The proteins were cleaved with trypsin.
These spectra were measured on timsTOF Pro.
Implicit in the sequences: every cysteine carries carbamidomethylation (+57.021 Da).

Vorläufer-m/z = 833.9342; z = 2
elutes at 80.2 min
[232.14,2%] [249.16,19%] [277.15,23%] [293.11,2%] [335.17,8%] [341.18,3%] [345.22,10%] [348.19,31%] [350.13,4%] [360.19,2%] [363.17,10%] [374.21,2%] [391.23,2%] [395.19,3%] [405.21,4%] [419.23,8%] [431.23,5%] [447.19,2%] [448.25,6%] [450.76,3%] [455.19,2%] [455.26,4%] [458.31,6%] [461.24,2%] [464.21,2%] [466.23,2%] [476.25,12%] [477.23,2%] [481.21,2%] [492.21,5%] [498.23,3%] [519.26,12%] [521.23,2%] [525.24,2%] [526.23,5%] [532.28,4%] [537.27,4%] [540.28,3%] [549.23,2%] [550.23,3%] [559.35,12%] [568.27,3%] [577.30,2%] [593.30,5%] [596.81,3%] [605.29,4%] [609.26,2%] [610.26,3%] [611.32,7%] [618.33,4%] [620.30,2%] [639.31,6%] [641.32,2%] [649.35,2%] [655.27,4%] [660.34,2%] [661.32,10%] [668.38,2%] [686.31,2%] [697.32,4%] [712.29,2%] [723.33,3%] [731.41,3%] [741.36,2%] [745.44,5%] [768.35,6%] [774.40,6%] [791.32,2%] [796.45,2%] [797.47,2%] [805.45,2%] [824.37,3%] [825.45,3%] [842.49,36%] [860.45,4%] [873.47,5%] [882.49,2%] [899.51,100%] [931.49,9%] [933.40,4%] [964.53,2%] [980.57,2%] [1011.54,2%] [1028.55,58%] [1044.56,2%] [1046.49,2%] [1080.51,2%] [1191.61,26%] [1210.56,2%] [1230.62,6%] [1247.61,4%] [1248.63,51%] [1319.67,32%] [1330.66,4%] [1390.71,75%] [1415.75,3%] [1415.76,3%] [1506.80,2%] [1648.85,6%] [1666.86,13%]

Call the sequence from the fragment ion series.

For the precursor at m/z 833.9342 in charge state 2+, the neutral mass is 1665.854 Da.

y series | from C-terminus | start H2O + H+ (19.018):
y2 232.14: +213.12 = a gap that may be G + R, or N + V (this step gives no order)
y3 345.22: +113.08 = L/I
y4 458.31: +113.09 = L/I
y5 559.35: +101.04 = T
y6 745.44: +186.09 = W
y7 842.49: +97.05 = P
y8 899.51: +57.02 = G
y9 1028.55: +129.04 = E
y10 1191.61: +163.06 = Y
y11 1248.63: +57.02 = G
y12 1319.67: +71.04 = A
y13 1390.71: +71.04 = A
Gap from the last y ion to MH+: 276.15 = a gap that may be L/I + Y (this step gives no order)

Series: b; read from: N-terminus; start: a proton (1.007):
b2 277.15: +276.14 = a gap that may be L/I + Y (this step gives no order)
b3 348.19: +71.04 = A
b4 419.23: +71.04 = A
b5 476.25: +57.02 = G
b6 639.31: +163.06 = Y
b7 768.35: +129.04 = E

Together the steps give {276.14}AAGYEGPWTLL{213.12}, with each open stretch written as its mass. L is written for L/I.

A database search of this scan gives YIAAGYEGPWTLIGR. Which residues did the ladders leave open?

YI weighs 276.147, for the gap of 276.14.
GR weighs 213.123, for the gap of 213.12.
Its calculated mass is 1665.851 Da, and the precursor gives 1665.854.

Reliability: 0.99
Labelled peaks:
y2	232.14
a2	249.16
b2	277.15
YE internal	293.11
y3	345.22
b3	348.19
GYE internal	350.13
AAGY internal	363.17
a4	391.23
b4	419.23
YEGP internal	447.19
a5	448.25
y4	458.31
b5	476.25
y5	559.35
a6	611.32
b6	639.31
y12^2	660.34
PWTLIG internal	668.38
y6	745.44
b7	768.35
y7-NH3	825.45
y7	842.49
y8-NH3	882.49
y8	899.51
y9	1028.55
y10	1191.61
y11-H2O	1230.62
y11	1248.63
y12	1319.67
y13	1390.71
p	1666.86
Probable second peptide in the scan: YIPSYLAELVPM[Oxidation]QK (2+), giving b3 374.21, b4 461.24, y4 519.26, y5 618.33, y6 731.41, y7 860.45, y8 931.49